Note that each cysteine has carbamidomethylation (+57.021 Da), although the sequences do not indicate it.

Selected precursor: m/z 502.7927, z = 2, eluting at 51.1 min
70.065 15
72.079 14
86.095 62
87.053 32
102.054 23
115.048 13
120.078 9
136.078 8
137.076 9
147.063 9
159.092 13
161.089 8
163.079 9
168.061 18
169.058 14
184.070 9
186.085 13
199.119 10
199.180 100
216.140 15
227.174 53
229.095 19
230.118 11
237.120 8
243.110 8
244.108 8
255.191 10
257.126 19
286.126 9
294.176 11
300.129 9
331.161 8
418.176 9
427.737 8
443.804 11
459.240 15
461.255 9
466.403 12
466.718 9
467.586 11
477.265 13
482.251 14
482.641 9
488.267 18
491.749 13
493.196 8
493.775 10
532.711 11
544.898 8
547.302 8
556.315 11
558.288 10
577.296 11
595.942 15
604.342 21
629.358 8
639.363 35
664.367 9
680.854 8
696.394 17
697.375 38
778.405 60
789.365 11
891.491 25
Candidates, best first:
- LLNQEIFK, fairly high, 95%
Monoisotopic mass: 1003.5702 Da
Bond coverage: 4 of 7
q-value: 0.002
Source protein: KH domain-containing protein (L484_008772, W9R7P4)
Position in protein: 53-60
Order not fixed by the main ion series: Q4-I6, F7-K8
Fragment annotation:
- 86.095: imm(L/I)
- 102.054: imm(E)
- 120.078: imm(F)
- 199.180: a2
- 227.174: b2
- 294.176: y2
- 493.775: prec-H2O^2+
- 664.367: y5
- 778.405: y6
- 891.491: y7

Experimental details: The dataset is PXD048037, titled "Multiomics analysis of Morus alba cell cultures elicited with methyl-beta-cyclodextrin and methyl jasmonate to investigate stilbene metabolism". In terms of species, the sample is from Morus alba. Conditions of this sample: material: suspension culture cells; extract: total protein, phenol extraction, tryptic digest; time: 24 h. Digestion of the proteins employed trypsin. Instrument: 6550 iFunnel Q-TOF LC/MS (fragmentation by CID).